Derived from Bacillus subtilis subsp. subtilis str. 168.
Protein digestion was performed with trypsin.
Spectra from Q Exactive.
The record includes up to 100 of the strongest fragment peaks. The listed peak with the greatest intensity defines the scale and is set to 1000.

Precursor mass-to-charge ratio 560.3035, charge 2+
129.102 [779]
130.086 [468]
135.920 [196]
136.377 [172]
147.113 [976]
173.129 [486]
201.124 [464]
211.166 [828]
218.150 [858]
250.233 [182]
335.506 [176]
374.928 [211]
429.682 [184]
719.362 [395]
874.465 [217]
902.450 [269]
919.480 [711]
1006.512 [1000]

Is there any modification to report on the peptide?
No, none.

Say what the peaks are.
{"y1-H2O+": 129.102, "y1-NH3+": 130.086, "y1+": 147.113, "a2+": 173.129, "b2+": 201.124, "y2+": 218.150, "y6+": 719.362, "a8+": 874.465, "b8+": 902.450, "y8+": 919.480, "y9+": 1006.512}

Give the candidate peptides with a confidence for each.
ISSLTRDEAK
ID confidence: confident, 99%

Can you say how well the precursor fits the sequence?
Calculation gives m/z 560.3039, hence an error of -0.6 ppm.

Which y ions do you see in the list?
y1, y2, y6, y8 and y9.

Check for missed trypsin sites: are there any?
n = 1; after R6.